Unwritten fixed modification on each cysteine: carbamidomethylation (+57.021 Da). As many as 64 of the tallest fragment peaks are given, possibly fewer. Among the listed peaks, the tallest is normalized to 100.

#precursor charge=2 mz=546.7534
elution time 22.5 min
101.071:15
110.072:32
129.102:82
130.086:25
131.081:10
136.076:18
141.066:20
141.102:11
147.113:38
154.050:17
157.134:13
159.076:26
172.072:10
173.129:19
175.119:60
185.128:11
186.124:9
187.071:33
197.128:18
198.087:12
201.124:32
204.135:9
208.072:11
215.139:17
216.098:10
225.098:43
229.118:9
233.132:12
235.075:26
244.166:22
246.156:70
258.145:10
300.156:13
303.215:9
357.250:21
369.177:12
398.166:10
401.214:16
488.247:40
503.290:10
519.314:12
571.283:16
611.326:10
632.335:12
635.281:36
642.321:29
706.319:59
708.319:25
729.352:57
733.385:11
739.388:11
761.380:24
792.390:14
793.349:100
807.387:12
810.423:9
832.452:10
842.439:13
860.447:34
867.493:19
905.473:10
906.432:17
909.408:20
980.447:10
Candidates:
1) ADLSAM(ox)SPER, 99%
Modified residues: oxidation on M6; Elemental formula: C43H73N13O18S; Monoisotopic mass: 1091.4917 Da; Precursor error: +0.5 ppm; Explained intensity: 36%; Bonds covered: 7 of 9; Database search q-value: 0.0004; Precursor neutral mass: 1091.492 Da; Order taken from the database: A1-D2, P8-E9
Fragment annotation:
101.071:15 [unassigned]
110.072:32 [unassigned]
129.102:82 [unassigned]
130.086:25 [unassigned]
131.081:10 [unassigned]
136.076:18 [unassigned]
141.066:20 [unassigned]
141.102:11 [unassigned]
147.113:38 [unassigned]
154.050:17 [unassigned]
157.134:13 [unassigned]
159.076:26 [a2]
172.072:10 [unassigned]
173.129:19 [unassigned]
175.119:60 [y1]
185.128:11 [unassigned]
186.124:9 [unassigned]
187.071:33 [b2]
197.128:18 [unassigned]
198.087:12 [unassigned]
201.124:32 [unassigned]
204.135:9 [unassigned]
208.072:11 [unassigned]
215.139:17 [unassigned]
216.098:10 [unassigned]
225.098:43 [unassigned]
229.118:9 [unassigned]
233.132:12 [unassigned]
235.075:26 [unassigned]
244.166:22 [unassigned]
246.156:70 [unassigned]
258.145:10 [unassigned]
300.156:13 [b3]
303.215:9 [unassigned]
357.250:21 [unassigned]
369.177:12 [b4-H2O]
398.166:10 [unassigned]
401.214:16 [y3]
488.247:40 [y4]
503.290:10 [unassigned]
519.314:12 [unassigned]
571.283:16 [y5-CH4SO]
611.326:10 [unassigned]
632.335:12 [unassigned]
635.281:36 [y5]
642.321:29 [y6-CH4SO]
706.319:59 [y6]
708.319:25 [unassigned]
729.352:57 [y7-CH4SO]
733.385:11 [unassigned]
739.388:11 [unassigned]
761.380:24 [unassigned]
792.390:14 [unassigned]
793.349:100 [y7]
807.387:12 [unassigned]
810.423:9 [unassigned]
832.452:10 [unassigned]
842.439:13 [y8-CH4SO]
860.447:34 [unassigned]
867.493:19 [unassigned]
905.473:10 [unassigned]
906.432:17 [y8]
909.408:20 [unassigned]
980.447:10 [unassigned]

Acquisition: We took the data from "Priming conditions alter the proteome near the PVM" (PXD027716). The sample was obtained from Mus musculus. The study maps proteins near the Toxoplasma gondii parasitophorous vacuole membrane in infected mouse bone marrow-derived dendritic cells primed in different ways (unprimed, Pam3CSK4, IFN gamma, IFN gamma plus Pam3CSK4). Vacuole membrane regions or GBP2-positive vacuole regions were photo-biotinylated by AutoSTOMP, enriched and identified by label-free proteomics. Only one run is deposited here. Sample conditions: strain: T. gondii ME49 expressing GFP and luciferase; material: bone marrow-derived dendritic cells; treatment: Toxoplasma gondii infection; time: 2 h post-infection. The digest was prepared with trypsin. The peptide ions were fragmented by HCD; the mass spectrometer was Q Exactive HF.